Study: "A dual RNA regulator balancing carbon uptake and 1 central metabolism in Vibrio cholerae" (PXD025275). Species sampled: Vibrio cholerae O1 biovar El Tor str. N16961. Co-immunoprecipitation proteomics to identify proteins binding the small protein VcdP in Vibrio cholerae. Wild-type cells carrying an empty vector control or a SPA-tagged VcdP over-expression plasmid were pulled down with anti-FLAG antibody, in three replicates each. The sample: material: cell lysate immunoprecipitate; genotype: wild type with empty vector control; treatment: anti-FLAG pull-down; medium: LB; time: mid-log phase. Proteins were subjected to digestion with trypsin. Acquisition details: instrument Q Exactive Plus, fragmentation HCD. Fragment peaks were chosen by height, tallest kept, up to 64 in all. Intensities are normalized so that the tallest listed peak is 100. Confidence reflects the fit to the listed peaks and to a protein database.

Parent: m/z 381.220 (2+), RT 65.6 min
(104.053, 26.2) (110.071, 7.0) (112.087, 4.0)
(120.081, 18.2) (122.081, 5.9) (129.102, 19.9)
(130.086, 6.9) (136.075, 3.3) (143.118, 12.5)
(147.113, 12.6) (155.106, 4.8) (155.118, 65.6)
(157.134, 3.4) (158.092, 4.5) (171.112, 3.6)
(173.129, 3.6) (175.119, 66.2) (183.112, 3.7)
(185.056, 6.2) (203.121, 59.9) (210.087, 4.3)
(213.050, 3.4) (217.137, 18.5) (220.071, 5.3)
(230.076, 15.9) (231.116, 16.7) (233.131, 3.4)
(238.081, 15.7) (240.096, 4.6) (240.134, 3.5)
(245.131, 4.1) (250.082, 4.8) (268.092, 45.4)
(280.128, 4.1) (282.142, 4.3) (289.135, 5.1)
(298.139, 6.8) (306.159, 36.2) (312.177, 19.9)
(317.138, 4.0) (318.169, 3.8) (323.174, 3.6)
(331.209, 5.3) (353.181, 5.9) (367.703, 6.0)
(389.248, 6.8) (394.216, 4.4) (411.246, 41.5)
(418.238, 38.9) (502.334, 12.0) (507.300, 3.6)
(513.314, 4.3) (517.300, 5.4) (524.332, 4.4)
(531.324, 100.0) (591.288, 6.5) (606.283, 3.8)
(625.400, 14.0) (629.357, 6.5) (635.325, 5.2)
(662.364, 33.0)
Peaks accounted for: y5 531.324; y1 175.119; a2 203.121; y4 418.238; y6 662.364; imm. M 104.053; int ML-CO 217.137; b2 231.116; y3 331.209; y1-NH3 158.092; y5-H2O 513.314; int ML 245.131; imm. R-NH3 112.087; y6-NH3++ 323.174
Candidates:
1) VMLSGVR (0.99)
PTMs: none | Elemental formula: C32H60N10O9S | Backbone bonds with an ion: 5 of 6 | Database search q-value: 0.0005 | From protein: Periplasmic linker protein, putative (VC_1756, Q9KR86) | Protein's organism: Vibrio cholerae